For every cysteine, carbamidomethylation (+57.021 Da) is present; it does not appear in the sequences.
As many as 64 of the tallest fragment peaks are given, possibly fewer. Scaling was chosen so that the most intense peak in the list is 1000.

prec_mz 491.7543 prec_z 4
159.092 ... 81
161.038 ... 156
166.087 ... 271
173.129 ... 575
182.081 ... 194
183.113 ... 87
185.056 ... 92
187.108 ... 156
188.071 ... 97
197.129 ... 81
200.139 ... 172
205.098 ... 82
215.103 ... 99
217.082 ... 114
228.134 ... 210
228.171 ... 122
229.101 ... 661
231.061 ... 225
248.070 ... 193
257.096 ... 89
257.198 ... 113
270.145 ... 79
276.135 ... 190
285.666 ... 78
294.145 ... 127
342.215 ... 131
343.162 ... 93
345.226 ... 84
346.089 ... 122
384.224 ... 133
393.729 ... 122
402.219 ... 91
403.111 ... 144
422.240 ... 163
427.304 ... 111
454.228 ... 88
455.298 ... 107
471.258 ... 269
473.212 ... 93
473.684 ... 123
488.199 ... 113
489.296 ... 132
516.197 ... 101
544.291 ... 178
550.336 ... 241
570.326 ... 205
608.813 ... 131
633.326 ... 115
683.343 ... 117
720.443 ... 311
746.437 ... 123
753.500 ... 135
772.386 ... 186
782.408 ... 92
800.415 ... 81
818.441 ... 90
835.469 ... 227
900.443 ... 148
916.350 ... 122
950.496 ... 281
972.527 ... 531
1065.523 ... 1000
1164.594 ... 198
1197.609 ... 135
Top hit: VKNLDETVDDDGLKKQF 99%
PTMs: none; Mass error: -0.9 ppm; Intensity explained: 43%; Bond coverage: 14 of 16; Neutral mass: 1962.988 Da; Order not fixed by the main ion series: V1-K2, G12-L13
Marked peaks: y9 (1065.523), y6 (720.443), y8 (950.496), y1 (166.087), int. KNLD (471.258), y4 (550.336), y7 (835.469), b5 (570.326), y10 (1164.594), y2-H2O (276.135), y3 (422.240), int. DDDG (403.111), b3 (342.215), y2 (294.145), int. DDD (346.089), b2 (228.171), y11++ (633.326), a4 (427.304), b4 (455.298), int. NLD (343.162), b7-H2O (782.408), y7-NH3 (818.441), b7 (800.415), b5++ (285.666)

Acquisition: The sample originates from Caenorhabditis elegans. Meiotic nuclei isolated from young adults; anti-HA immunoprecipitation of SYP-4::HA, SDS-PAGE, in-gel trypsin or chymotrypsin digestion; nanoLC C18 (HSS T3) coupled to Orbitrap Fusion Lumos, positive mode, data-dependent MS/MS; Mascot search with phospho (STY). Experimental condition: strain: syp-4::ha(ie29); gfp::cosa-1(meIs8); genotype: HA-tagged SYP-4, GFP-tagged COSA-1; material: meiotic nuclei from germline; time: young adult (48 hours after L1); medium: peptone-enriched nematode growth medium with E. coli OP50; treatment: bait: anti-HA antibody (SYP-4::HA); extract: anti-HA immunoprecipitation, in-gel digestion. Proteins were cut into peptides with chymotrypsin.